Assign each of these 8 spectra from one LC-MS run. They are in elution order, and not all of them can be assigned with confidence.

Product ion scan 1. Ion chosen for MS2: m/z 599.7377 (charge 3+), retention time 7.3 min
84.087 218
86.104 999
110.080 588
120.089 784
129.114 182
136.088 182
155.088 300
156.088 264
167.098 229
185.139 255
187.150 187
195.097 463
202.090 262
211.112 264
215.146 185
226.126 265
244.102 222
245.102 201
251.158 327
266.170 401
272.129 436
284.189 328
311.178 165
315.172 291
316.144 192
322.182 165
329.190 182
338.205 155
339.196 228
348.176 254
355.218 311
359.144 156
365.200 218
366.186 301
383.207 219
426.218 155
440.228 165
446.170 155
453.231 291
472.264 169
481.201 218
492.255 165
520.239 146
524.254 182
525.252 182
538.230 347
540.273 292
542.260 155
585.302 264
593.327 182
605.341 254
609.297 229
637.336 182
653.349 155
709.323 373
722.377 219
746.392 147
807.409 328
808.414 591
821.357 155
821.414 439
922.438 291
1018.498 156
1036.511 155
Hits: no confident match

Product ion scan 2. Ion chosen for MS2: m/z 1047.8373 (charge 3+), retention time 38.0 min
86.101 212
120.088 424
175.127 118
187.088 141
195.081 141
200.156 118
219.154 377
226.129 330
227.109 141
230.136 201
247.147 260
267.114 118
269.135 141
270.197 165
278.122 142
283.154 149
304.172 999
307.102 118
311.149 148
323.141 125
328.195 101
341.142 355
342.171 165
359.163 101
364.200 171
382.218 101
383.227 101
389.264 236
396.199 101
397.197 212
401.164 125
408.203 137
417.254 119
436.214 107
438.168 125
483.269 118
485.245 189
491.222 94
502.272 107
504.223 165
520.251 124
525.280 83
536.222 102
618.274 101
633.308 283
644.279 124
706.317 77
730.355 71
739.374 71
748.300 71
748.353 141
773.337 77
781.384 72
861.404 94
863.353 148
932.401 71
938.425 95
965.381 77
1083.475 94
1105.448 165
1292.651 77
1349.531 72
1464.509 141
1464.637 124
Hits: no reliable match

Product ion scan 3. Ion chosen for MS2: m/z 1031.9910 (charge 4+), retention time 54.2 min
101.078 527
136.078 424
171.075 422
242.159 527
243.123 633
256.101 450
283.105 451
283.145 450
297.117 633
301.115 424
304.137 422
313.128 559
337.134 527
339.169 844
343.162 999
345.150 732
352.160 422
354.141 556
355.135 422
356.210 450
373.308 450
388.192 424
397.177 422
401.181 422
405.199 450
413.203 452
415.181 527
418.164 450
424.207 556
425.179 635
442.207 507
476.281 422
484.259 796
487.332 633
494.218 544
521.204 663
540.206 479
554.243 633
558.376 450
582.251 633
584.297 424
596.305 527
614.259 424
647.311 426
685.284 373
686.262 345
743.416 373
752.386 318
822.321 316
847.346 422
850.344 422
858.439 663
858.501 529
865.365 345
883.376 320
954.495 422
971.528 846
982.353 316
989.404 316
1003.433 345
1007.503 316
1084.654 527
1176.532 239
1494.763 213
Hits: unidentified

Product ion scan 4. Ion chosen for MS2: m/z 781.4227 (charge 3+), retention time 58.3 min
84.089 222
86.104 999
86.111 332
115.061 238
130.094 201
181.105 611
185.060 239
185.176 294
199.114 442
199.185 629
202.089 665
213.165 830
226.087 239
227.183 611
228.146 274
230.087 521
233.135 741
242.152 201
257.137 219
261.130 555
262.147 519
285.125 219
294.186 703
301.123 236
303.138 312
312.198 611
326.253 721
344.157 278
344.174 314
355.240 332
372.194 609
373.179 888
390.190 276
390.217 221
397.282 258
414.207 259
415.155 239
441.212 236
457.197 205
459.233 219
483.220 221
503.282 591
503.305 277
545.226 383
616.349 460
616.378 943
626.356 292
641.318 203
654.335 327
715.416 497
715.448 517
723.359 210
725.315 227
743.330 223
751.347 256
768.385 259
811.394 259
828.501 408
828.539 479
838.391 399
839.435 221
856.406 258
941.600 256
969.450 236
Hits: no reliable match

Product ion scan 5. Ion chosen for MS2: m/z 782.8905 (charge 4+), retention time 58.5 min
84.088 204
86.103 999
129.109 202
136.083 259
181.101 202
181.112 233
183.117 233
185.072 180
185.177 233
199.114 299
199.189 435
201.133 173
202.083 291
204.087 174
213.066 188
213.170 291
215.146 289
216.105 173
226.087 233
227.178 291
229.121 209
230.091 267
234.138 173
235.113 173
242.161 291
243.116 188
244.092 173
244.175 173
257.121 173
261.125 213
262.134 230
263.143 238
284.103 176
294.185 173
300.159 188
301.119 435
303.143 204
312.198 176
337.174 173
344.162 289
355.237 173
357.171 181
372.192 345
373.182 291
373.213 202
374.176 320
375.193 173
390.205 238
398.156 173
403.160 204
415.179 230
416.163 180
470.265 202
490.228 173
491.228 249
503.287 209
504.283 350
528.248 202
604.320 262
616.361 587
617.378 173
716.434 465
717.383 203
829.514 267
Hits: unassigned

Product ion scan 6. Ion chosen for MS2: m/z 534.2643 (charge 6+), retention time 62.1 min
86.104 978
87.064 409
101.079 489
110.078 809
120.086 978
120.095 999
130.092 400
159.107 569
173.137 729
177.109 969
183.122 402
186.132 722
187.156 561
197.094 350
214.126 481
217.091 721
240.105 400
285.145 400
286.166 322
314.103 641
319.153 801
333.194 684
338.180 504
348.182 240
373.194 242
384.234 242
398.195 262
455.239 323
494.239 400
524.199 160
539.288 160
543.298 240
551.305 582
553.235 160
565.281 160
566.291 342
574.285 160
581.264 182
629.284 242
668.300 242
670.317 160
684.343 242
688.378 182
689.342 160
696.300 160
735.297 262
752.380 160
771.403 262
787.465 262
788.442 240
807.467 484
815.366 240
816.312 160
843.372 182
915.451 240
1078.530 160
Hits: not identified

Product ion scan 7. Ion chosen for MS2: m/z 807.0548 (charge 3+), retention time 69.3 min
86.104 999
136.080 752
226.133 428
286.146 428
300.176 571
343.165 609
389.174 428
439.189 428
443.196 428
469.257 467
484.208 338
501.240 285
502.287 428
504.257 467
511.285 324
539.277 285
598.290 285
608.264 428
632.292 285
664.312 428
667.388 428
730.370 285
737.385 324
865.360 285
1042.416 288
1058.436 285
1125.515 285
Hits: unknown

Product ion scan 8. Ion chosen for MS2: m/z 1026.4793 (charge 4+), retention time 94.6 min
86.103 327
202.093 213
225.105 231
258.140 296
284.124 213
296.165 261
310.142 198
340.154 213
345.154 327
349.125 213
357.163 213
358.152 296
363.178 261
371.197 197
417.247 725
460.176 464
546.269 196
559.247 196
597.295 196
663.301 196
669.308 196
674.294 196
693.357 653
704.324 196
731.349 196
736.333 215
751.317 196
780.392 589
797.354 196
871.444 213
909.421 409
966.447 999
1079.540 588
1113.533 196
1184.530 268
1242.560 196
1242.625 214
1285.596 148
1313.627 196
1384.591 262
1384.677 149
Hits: unidentified

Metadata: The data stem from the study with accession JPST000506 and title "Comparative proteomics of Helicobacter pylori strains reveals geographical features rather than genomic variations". Conditions of this sample: organism: Helicobacter pylori. The proteins had been digested by trypsin.